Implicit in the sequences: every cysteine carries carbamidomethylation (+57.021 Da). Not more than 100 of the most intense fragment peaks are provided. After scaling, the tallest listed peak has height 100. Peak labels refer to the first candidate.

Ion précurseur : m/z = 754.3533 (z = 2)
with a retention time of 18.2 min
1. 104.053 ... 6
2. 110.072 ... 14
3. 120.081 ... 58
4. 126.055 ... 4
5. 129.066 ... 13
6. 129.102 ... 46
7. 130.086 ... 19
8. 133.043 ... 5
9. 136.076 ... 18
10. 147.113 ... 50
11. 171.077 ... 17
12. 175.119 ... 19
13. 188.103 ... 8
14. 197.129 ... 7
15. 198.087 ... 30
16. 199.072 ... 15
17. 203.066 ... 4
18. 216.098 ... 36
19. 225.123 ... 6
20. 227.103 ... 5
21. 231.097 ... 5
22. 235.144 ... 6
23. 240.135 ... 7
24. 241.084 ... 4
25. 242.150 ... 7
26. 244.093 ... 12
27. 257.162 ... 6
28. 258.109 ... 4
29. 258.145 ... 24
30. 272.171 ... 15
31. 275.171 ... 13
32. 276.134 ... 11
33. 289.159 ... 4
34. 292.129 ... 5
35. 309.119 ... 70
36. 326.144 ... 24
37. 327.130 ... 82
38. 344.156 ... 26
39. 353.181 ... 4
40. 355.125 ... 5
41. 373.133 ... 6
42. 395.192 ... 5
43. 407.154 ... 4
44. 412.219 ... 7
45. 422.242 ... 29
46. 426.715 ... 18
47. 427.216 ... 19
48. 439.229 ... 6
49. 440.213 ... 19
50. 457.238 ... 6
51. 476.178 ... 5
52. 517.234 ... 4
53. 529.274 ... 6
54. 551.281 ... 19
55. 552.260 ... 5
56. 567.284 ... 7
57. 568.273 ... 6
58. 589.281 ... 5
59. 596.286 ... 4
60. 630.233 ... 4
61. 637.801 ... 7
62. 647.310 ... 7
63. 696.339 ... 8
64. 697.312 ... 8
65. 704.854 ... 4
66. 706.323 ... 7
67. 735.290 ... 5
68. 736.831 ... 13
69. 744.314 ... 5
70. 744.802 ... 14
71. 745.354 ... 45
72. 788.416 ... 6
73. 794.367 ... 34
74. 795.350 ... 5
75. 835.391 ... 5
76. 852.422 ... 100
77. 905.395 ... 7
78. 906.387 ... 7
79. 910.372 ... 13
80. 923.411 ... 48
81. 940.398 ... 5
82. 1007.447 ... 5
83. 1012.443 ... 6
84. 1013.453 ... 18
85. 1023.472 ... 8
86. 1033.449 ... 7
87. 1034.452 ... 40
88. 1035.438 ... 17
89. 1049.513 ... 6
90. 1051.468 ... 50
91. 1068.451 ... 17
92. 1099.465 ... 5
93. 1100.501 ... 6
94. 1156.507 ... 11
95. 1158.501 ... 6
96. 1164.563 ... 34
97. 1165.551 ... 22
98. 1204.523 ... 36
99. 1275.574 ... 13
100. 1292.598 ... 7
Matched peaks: 147.113: y1+ +K; 275.171: y2+ +Q; 422.242: y3+ +F; 551.281: y4+ +E; 794.367: y6+ +NE; 923.411: y7+ +E; 1051.468: y8+ +Q; 1164.563: y9+ +L; 1292.598: y10+ +Q; 216.098: b2+ +QS; 344.156: b3+ +Q; 457.238: b4+ +L; 129.102: y1-H2O+; 130.086: y1-NH3+; 257.162: y2-H2O+; 258.145: y2-NH3+; 905.395: y7-H2O+; 906.387: y7-NH3+; 1033.449: y8-H2O+; 1034.452: y8-NH3+; 517.234: y8-H2O++; 1275.574: y10-NH3+; 637.801: y10-H2O++; 198.087: b2-H2O+; 199.072: b2-NH3+; 326.144: b3-H2O+; 327.130: b3-NH3+; 439.229: b4-H2O+; 440.213: b4-NH3+; 567.284: b5-H2O+; 568.273: b5-NH3+; 696.339: b6-H2O+; 697.312: b6-NH3+; 940.398: b8-NH3+; 1068.451: b9-H2O+; 188.103: a2+; 745.354: parent-H2O++; 242.150: int. QL; 244.093: int. EN; 258.109: int. QE; 276.134: int. FQ; 355.125: int. ENE-H2O; 373.133: int. ENE; 120.081: immonium F
Ranking:
  QSQLQENEEFQK (confidence 0.99)
Calculated monoisotopic mass: 1506.6951 Da
Precursor error: -2.0 ppm
Intensity explained: 58%
Protein's organism: Homo sapiens
Residues whose order the peaks leave open: Q1-S2, N7-E8
Probably co-isolated: SDFGSCPPEEQPR [z=2] - 175.119: y1+; 203.066: b2+; 272.171: y2+; 407.154: b4+; 529.274: y4+; 852.422: y7+; 1012.443: y8+; 1156.507: y10+

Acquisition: The material is from Homo sapiens. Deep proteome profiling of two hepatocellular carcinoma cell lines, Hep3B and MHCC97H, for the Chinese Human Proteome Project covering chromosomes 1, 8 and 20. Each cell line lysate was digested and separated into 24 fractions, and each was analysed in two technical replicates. Recorded for this sample: run type: fraction series; strain: Hep3B; material: cells; health: hepatocellular carcinoma; method: Q Exactive, data-dependent LC-MS/MS; fraction: fraction 14. Fragmentation method: HCD.